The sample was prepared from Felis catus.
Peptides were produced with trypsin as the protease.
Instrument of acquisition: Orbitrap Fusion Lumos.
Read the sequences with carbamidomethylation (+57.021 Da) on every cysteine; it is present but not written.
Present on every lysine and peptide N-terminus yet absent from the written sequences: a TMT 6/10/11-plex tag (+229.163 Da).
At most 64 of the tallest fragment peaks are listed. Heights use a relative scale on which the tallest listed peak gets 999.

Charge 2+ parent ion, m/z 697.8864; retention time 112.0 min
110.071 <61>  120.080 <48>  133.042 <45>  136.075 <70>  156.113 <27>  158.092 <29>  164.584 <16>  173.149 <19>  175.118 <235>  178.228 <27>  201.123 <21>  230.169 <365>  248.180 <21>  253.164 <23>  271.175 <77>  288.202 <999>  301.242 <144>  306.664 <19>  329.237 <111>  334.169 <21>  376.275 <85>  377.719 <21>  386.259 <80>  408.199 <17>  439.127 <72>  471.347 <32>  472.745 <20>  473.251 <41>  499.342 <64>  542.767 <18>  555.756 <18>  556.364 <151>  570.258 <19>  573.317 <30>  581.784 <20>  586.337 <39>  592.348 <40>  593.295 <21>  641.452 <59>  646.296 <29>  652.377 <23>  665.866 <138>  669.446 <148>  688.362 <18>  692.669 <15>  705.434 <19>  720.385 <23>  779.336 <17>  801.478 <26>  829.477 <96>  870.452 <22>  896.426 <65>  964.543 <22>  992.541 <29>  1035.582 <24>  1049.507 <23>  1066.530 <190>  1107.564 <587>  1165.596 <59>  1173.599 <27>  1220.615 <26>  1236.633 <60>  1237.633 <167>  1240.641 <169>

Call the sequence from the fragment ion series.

Precursor m/z = 697.8864, charge = 2+, neutral mass = 1393.758 Da.

y-ion series, C-terminus onward, starting at 19.018 (water plus a proton):
y1 175.118: +156.100 = R
y2 288.202: +113.084 = L/I
y? 896.426: +608.224 = a gap of unknown composition
y? 1066.530: +170.104 = a gap that could be A + V, or G + L/I
From the final y ion to the whole peptide (MH+): 328.24 = V with the terminal +229.16

Beginning at a proton (1.007), read the b ions from the N-terminus:
b1 329.237: +328.230 = V with the terminal +229.16
b2 386.259: +57.022 = G
b3 499.342: +113.083 = L/I
b4 556.364: +57.022 = G
b5 669.446: +113.082 = L/I
b6 829.477: +160.031 = C(+57.02)
b7 992.541: +163.064 = Y
b8 1107.564: +115.023 = D
End of the b ladder to MH+ - H2O: 269.19 = a gap that could be L/I + R

The peptide comes out as VGLGICYDIR, calculated mass 1393.759 Da. Caveat: nothing in these steps tells L from I.

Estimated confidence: 0.99
Labelled peaks: immonium C(cam) at 133.042, immonium Y at 136.075, y1-NH3 at 158.092, y1 at 175.118, intact tag at 230.169, y2-NH3 at 271.175, y2 at 288.202, a1 at 301.242, b1 at 329.237, b2 at 386.259, internal-CYD at 439.127, a3 at 471.347, b3 at 499.342, b4 at 556.364, a5 at 641.452, b5 at 669.446, a6 at 801.478, b6 at 829.477, y7 at 896.426, a7 at 964.543, b7 at 992.541, y9-NH3 at 1049.507, y9 at 1066.530, b8 at 1107.564